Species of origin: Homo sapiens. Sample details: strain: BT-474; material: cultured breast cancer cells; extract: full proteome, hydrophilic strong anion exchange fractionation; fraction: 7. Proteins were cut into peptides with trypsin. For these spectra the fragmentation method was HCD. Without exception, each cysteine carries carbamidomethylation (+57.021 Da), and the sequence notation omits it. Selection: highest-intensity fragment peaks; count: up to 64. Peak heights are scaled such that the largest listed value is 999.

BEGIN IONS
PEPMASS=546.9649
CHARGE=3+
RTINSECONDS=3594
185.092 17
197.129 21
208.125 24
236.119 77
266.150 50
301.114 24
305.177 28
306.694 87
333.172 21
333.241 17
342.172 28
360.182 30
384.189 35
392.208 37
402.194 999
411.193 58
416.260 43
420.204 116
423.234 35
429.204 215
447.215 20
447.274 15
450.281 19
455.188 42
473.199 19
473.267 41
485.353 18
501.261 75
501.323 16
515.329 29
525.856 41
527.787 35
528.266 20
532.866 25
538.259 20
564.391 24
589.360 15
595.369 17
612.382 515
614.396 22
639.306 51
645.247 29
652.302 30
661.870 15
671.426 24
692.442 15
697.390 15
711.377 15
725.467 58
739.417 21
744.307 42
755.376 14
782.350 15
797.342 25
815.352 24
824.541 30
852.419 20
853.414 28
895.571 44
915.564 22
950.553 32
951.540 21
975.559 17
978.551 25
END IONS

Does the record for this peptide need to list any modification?
Yes. Modification(s): carbamylation on the N-terminus.

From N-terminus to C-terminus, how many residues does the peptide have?
A total of 15 residues.

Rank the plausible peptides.
[+43.0058]-EQTADGVAVIPVLQR
How sure: high, 99%

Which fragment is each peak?
b2: 301.114
y5²⁺: 306.694
y3: 416.260
b4-H2O: 455.188
b4: 473.199
y4: 515.329
y5: 612.382
b6: 645.247
y6: 725.467
b8-H2O: 797.342
b8: 815.352
y7: 824.541
y8: 895.571

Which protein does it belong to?
ADP-sugar pyrophosphatase (NUDT5, Q9UKK9), residues 56 to 70.

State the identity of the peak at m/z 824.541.
For m/z 824.541, the assignment is y7: the last 7 residues (VIPVLQR), charge 1+.

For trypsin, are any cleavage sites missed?
Zero.